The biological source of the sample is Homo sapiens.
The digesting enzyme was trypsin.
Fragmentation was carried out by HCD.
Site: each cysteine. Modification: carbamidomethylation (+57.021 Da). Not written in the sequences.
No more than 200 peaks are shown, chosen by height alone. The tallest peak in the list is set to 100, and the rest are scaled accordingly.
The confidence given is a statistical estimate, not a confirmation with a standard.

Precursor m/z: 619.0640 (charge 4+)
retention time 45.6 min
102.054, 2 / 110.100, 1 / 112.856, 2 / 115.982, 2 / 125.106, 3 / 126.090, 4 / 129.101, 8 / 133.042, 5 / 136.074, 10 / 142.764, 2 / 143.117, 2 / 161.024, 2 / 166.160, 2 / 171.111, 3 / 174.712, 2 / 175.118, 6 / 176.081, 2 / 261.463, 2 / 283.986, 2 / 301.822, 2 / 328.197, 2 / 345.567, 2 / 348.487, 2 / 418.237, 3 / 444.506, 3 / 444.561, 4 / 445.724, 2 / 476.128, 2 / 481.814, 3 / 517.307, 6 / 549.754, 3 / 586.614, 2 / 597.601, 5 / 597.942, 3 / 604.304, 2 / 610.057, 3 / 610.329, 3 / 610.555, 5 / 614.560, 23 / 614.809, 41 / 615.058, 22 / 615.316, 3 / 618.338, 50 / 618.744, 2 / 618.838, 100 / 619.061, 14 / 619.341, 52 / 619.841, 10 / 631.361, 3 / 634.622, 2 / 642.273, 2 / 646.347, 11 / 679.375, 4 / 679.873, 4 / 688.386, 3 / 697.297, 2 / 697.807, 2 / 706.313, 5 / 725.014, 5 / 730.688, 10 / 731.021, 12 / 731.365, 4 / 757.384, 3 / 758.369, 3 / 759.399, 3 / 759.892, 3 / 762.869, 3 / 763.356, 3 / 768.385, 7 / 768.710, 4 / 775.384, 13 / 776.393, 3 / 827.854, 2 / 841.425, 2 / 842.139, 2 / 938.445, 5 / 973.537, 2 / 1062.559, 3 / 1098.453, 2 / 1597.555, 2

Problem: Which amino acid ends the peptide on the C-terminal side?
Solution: R (arginine).

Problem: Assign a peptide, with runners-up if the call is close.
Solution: (ac)-KLTGIKHELQANCYEEVKDR
Confidence: near certain
Alternative assignments: none in contention

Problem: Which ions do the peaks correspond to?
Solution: 102.054 = imm E; 133.042 = imm C(cam); 136.074 = imm Y; 143.117 = a(1); 171.111 = b(1); 175.118 = y(1); 418.237 = y(3); 517.307 = y(4); 549.754 = y(8)^2; 597.601 = y(14)^3; 614.560 = precursor-H2O^4; 614.809 = precursor-NH3^4; 615.058 = precursor-NH3^4 isotope; 619.061 = precursor^4; 631.361 = b(11)^2; 642.273 = y(10)^2; 646.347 = y(5); 679.375 = b(12)-H2O^2; 679.873 = b(12)-H2O^2 isotope; 688.386 = b(12)^2; 697.297 = y(11)-H2O^2; 706.313 = y(11)^2; 730.688 = y(18)^3; 731.021 = y(18)^3 isotope; 757.384 = y(6)-H2O; 758.369 = y(6)-NH3; 759.399 = b(13)-H2O^2; 762.869 = y(12)^2; 768.385 = y(19)^3; 775.384 = y(6); 776.393 = y(6) isotope; 841.425 = b(14)-NH3^2; 938.445 = y(7)

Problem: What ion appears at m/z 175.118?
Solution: What appears at m/z 175.118 is y(1), namely the last residue (R), charge 1+.